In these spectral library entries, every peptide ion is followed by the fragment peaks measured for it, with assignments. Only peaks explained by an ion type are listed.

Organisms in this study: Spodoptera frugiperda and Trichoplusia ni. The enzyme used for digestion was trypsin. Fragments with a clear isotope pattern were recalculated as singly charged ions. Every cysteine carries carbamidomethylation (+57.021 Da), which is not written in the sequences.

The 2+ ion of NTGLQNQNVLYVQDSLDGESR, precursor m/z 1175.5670
* mass=175.119;height=31 y1
* mass=216.099;height=203 b2
* mass=262.152;height=115 y2
* mass=273.120;height=132 b3
* mass=358.209;height=43 a4
* mass=386.203;height=49 b4
* mass=448.215;height=488 y4
* mass=514.261;height=42 b5
* mass=563.235;height=99 y5
* mass=611.281;height=54 b6-NH3
* mass=739.345;height=46 b7-NH3
* mass=763.362;height=346 y7
* mass=853.382;height=59 b8-NH3
* mass=878.385;height=148 y8
* mass=952.456;height=69 b9-NH3
* mass=989.415;height=126 y9-NH3
* mass=1006.438;height=432 y9
* mass=1105.509;height=420 y10
* mass=1268.572;height=790 y11
* mass=1381.658;height=999 y12
* mass=1480.730;height=105 y13
* mass=1594.780;height=127 y14
* mass=1722.806;height=62 y15
* mass=1836.867;height=310 y16
Assignment confidence: 99%

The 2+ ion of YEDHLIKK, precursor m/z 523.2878
* mass=129.102;height=282 y1-H2O
* mass=130.086;height=120 y1-NH3
* mass=136.076;height=383 imm Y
* mass=147.113;height=206 y1
* mass=251.149;height=26 int(HL)
* mass=265.119;height=255 a2
* mass=275.208;height=128 y2
* mass=293.114;height=45 b2
* mass=366.178;height=111 int(DHL)
* mass=432.751;height=27 y7-H2O++
* mass=441.760;height=28 y7++
* mass=495.220;height=37 int(EDHL)
* mass=501.378;height=47 y4
* mass=514.285;height=111 precursor-H2O++
* mass=514.780;height=39 precursor-NH3++
* mass=545.203;height=107 b4
* mass=630.290;height=101 a5
* mass=638.440;height=37 y5
* mass=658.286;height=269 b5
* mass=753.462;height=273 y6
* mass=771.372;height=281 b6
* mass=882.507;height=133 y7
* mass=899.469;height=45 b7
* mass=1045.570;height=999 precursor
Assignment confidence: 99%